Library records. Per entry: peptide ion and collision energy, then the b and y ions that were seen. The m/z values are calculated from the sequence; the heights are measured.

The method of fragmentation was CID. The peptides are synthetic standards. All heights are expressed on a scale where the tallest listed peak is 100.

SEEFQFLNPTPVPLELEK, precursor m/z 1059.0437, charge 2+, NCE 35
346.124  1 b3
389.239  5 y3
493.193  3 b4
518.282  3 y4
621.251  5 b5
631.366  1 y5
728.419  68 y6
768.320  10 b6
812.951  5 y14^2
827.487  1 y7
881.404  21 b7
886.485  7 y15^2
924.540  31 y8
951.006  4 y16^2
995.447  35 b8
1015.528  3 y17^2
1025.588  6 y9
1092.500  2 b9
1122.641  100 y10
1193.547  10 b10
1236.683  63 y11
1349.767  15 y12
1389.668  28 b12
1496.836  11 y13
1599.805  2 b14
1624.895  1 y14
1728.848  3 b15
1841.932  2 b16
1970.975  2 b17

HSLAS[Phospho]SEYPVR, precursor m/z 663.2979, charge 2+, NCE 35
225.098  46 b2
274.187  4 y2
288.613  5 b5^2
332.177  58 y5^2
338.182  15 b3
371.240  81 y3
375.693  11 y6^2
409.219  12 b4
459.192  11 y7^2
478.181  23 b8^2
494.710  8 y8^2
526.708  4 b9^2
534.303  100 y4
551.252  14 y9^2
576.218  20 b5
594.768  19 y10^2
750.378  43 y6
792.292  26 b7
917.376  13 y7
955.356  27 b8
988.414  7 y8
1052.408  1 b9
1101.498  19 y9
1151.477  17 b10
1188.530  9 y10

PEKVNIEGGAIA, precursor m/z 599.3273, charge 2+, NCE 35
203.139  12 y2
227.103  9 b2
355.198  20 b3
388.219  5 y5
405.721  3 b7^2
434.232  5 b8^2
454.266  20 b4
462.743  5 b9^2
486.280  4 y10^2
498.261  91 b10^2
517.262  24 y6
550.801  8 y11^2
554.803  100 b11^2
568.309  29 b5
630.346  7 y7
681.393  91 b6
744.389  7 y8
810.436  47 b7
843.457  8 y9
867.457  11 b8
924.479  8 b9
971.552  16 y10
995.516  96 b10
1100.595  4 y11

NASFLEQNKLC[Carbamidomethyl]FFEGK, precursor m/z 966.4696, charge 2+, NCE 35
333.177  12 y3
420.188  3 b4
480.245  30 y4
516.759  3 b9^2
533.272  8 b5
573.301  2 b10^2
627.314  50 y5
635.816  3 y10^2
653.316  3 b11^2
662.314  10 b6
700.337  6 y11^2
726.851  4 b12^2
756.879  28 y12^2
787.344  73 y6
790.373  10 b7
800.385  5 b13^2
830.414  55 y13^2
864.906  19 b14^2
873.930  100 y14^2
893.417  6 b15^2
900.428  61 y7
904.416  12 b8
909.448  33 y15^2
1028.523  28 y8
1032.511  13 b9
1142.566  48 y9
1145.595  47 b10
1270.625  41 y10
1305.626  25 b11
1399.667  54 y11
1452.694  21 b12
1512.752  24 y12
1599.762  15 b13
1659.820  8 y13
1728.805  20 b14
1746.852  3 y14
1785.827  3 b15

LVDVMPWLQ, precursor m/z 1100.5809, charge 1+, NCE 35
543.293  100 y4
558.296  3 b5
655.348  1 b6
674.333  17 y5
773.401  3 y6
841.428  12 b7
888.428  4 y7
954.512  74 b8

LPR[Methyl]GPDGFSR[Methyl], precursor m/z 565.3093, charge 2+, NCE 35
189.135  6 y1
211.144  1 b2
276.167  1 y2
381.261  5 b3
423.235  3 y3
427.730  1 b8^2
438.282  2 b4
460.241  18 y8^2
471.246  4 b9^2
480.257  100 y4
508.767  6 y9^2
535.335  2 b5
595.283  1 y5
650.362  87 b6
692.336  4 y6
707.383  1 b7
749.358  29 y7
854.452  6 b8
941.484  7 b9